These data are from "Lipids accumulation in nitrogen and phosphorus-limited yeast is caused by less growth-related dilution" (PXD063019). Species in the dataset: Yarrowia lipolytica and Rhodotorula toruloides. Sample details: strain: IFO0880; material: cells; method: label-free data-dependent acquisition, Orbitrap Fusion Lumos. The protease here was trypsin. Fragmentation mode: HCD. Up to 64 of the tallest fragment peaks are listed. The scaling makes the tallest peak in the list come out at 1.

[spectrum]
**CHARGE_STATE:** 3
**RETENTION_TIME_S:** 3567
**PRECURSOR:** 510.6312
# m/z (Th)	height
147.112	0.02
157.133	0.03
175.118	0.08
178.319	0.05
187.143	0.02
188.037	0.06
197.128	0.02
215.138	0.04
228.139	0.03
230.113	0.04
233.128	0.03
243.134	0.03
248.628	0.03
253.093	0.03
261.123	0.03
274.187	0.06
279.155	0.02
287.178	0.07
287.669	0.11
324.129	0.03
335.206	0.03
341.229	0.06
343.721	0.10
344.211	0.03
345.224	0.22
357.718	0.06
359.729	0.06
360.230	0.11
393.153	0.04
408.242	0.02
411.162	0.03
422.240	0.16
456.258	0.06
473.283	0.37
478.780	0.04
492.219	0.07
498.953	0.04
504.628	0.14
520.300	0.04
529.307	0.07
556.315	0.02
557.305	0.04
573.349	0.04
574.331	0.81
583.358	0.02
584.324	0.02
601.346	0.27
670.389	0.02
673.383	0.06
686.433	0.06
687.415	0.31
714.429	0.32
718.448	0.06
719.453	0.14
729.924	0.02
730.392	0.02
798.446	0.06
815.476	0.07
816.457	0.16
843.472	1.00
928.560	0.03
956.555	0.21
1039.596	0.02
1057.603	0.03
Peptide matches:
1. ALRPYLEITQAVR (confidence 99%)
Mods: none
Formula: C69H116N20O19
Error: -0.5 ppm
Interpreted peaks: b7 (843.472), y5 (574.331), y4 (473.283), b6 (714.429), y6 (687.415), b5 (601.346), y3 (345.224), b8 (956.555), y7 (816.457), b7^2 (422.240), precursor-H2O^3 (504.628), y5^2 (287.669), y1 (175.118), a7 (815.476), b9^2 (529.307), y7-H2O (798.446), a6 (686.433), b6^2 (357.718), b3 (341.229), y2 (274.187), y4-NH3 (456.258), y11^2 (673.383), y5-NH3 (557.305), int IT (215.138), b9-H2O^2 (520.300), int TQ (230.113), b8^2 (478.780), a5 (573.349), a8 (928.560), b9 (1057.603), y6^2 (344.211), y6-H2O^2 (335.206), int PY (261.123), int PY-CO (233.128), a2 (157.133), int LE (243.134), b9-H2O (1039.596), int IT-CO (187.143), y5-NH3^2 (279.155), int IT-H2O (197.128), b5-NH3 (584.324), y12^2 (729.924), y6-NH3 (670.389), y5-H2O (556.315)